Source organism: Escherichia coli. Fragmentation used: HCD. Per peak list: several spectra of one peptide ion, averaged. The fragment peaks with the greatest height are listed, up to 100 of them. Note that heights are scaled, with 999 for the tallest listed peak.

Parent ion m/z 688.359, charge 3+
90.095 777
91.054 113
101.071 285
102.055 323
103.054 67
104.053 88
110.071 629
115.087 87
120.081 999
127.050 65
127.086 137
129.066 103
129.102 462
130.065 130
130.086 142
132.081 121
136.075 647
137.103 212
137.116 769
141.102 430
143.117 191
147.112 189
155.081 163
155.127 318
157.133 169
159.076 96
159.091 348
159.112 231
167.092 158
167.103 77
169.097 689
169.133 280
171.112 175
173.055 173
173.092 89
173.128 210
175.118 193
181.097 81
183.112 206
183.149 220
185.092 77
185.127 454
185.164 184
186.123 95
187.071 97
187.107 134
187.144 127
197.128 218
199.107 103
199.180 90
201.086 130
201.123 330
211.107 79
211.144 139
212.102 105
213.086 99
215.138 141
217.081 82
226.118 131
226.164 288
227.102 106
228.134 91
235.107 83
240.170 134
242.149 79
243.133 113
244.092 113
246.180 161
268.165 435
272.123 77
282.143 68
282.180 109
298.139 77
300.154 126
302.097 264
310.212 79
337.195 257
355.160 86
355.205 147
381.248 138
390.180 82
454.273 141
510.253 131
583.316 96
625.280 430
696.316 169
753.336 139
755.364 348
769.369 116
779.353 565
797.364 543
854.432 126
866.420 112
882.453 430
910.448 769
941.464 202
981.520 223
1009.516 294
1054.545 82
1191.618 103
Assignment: DR[Label:13C(6)15N(4)]VEDATLVLSVGDEVEAK[Label:13C(6)15N(2)] (0.99)
Mods: a heavy SILAC label on R2 and a heavy SILAC label on K19 | Molecular formula: C74[13C]12H145N17[15N]6O34 | Calculated monoisotopic mass: 2062.0549 Da | Matched intensity: 34% | Cleavages seen: 15 of 18 | Source protein: Small ribosomal subunit protein bS1 (rpsA, P0AG67) | Location: 486-504 | Order not shown by the fragments: D1-R2, V3-E4, G13-D14
Assignments: 137.116 y(1)-H2O; 910.448 b(8); 779.353 b(7)-H2O; 797.364 b(7); 882.453 y(17)-H2O++; 625.280 b(5); 755.364 y(7); 102.055 E immonium; 155.127 y(1); 1009.516 b(9); 226.164 y(2); 302.097 internal GDE; 337.195 y(3)-H2O; 981.520 a(9); 941.464 y(9); 696.316 b(6); 355.205 y(3); 454.273 y(4); 510.253 b(4); 854.432 y(8); 300.154 internal VEA; 769.369 a(7); 1191.618 b(11)-H2O; 583.316 y(5); 390.180 b(7)-H2O++; 1054.545 y(10); 272.123 internal VGD; 282.143 b(2)